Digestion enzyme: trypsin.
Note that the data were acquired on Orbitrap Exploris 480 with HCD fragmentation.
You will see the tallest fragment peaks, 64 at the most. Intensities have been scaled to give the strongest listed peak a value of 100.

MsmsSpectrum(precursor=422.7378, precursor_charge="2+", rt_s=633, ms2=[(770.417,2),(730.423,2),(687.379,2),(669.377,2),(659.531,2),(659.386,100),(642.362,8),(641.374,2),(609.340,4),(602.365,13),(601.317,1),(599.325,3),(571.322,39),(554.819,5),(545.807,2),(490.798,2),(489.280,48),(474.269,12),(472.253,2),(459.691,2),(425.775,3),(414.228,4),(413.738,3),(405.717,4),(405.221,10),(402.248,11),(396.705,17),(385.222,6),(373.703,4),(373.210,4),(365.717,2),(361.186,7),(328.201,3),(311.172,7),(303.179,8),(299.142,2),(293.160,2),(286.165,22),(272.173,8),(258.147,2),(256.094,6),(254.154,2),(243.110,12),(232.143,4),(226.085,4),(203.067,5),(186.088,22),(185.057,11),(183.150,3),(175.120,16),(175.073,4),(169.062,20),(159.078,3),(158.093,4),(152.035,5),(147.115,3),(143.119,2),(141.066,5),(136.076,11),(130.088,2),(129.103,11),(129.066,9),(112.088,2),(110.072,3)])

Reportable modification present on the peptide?
No modifications to list.

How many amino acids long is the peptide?
8 residues.

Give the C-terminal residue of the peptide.
Arginine, written R.

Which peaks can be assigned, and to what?
175.120  y1 +R
303.179  y2 +Q
402.248  y3 +V
489.280  y4 +S
602.365  y5 +L
659.386  y6 +G
186.088  b2 +GQ
243.110  b3 +G
385.222  y3-17
472.253  y4-17
641.374  y6-18
642.362  y6-17
770.417  y7-17
169.062  b2-17
226.085  b3-17
158.093  a2
414.228  precursor-17^2+
258.147  internal GLS
112.088  R-17 immonium

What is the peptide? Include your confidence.
GQGLSVQR (prob. 0.99)